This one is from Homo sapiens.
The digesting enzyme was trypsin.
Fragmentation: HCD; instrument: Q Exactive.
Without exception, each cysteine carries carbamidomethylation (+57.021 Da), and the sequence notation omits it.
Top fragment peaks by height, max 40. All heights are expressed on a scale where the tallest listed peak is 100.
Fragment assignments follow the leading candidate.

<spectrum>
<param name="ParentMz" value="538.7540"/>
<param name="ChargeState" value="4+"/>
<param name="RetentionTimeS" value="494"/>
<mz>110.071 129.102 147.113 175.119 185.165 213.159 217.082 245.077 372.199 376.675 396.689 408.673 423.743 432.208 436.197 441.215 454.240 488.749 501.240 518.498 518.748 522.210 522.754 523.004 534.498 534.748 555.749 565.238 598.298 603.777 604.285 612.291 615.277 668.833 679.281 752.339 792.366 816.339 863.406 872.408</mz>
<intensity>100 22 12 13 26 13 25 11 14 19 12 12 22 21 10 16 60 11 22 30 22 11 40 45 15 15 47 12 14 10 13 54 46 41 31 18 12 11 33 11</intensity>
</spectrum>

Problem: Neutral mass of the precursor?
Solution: In daltons, 2150.987, from (m/z − 1.00728) × 4.

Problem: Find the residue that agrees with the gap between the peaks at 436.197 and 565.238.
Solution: The gap amounts to 129.041; the matching residue is glutamate (E) at residue mass 129.043.

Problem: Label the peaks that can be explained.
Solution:
110.07,immonium H
612.29,b10++
555.75,b9++
523.00,precursor-CH4SO++++ isotope
668.83,b11++
522.75,precursor-CH4SO++++
863.41,b7-H2O+
679.28,y5+
217.08,a2+
501.24,y4-CH4SO+
432.21,b7-H2O++
376.68,y6-CH4SO++
752.34,y6-CH4SO+
441.22,b7++
534.75,precursor-NH3++++ isotope
534.50,precursor-NH3++++
372.20,y3-CH4SO+
175.12,y1+
408.67,y6++
565.24,y4+
245.08,b2+
816.34,y6+
603.78,b10-NH3++
436.20,y3+

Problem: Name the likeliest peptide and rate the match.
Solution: DENKRTHNDIIHNENM[Oxidation]R
P(correct): 99%
Could also be: -

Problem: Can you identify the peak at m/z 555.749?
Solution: Ion: b9++. m/z: 555.749. Corresponds to the first 9 residues (DENKRTHND), charge 2+.